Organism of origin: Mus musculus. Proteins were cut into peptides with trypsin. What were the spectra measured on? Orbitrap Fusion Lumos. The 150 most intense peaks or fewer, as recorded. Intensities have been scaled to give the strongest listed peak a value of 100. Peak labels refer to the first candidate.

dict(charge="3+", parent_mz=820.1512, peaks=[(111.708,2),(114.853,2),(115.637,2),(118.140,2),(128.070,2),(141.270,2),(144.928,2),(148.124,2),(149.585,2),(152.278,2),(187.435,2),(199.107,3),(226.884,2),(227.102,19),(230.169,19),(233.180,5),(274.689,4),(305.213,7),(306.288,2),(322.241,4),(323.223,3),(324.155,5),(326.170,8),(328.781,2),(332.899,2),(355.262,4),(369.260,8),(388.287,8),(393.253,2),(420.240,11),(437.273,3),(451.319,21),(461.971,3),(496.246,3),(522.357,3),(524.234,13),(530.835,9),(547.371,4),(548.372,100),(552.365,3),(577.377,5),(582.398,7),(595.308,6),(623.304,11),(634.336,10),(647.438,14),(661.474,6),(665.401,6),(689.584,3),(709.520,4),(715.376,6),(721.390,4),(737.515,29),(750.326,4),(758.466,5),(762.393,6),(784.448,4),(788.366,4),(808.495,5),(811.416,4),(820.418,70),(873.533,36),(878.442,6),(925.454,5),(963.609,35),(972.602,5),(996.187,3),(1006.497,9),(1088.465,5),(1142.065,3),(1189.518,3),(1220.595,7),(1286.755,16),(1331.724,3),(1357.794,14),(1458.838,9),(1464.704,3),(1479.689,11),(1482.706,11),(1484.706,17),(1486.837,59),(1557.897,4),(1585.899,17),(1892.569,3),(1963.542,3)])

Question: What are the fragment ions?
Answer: 451.319 = y1 +K(+304.21) | 548.372 = y2 +P | 274.689 = y2^2+ | 647.438 = y3 +V | 873.533 = y5 +PE | 437.273 = y5^2+ | 972.602 = y6 +V | 737.515 = b1 +(+304.21)-K(+304.21) | 369.260 = b1^2+ | 963.609 = b3 +PE | 530.835 = b4^2+ +P | 1286.755 = b6 +PE | 1357.794 = b7 +A | 1486.837 = b8 +E | 1585.899 = b9 +V | 758.466 = y4-18 | 784.448 = b9-18^2+ | 709.520 = a1 | 1458.838 = a8 | 199.107 = internal-PE-28 | 227.102 = internal-PE | 324.155 = internal-PEP | 326.170 = internal-EVP | 524.234 = internal-PPEAE | 623.304 = internal-PPEAEV | 305.213 = intact tag

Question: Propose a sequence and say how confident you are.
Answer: (+304.21)-K(+304.21)PEPPEAEVPEVPK(+304.21), probability 99%

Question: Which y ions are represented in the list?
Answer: y1, y2, y3, y5 and y6.

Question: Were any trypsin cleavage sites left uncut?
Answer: It has none.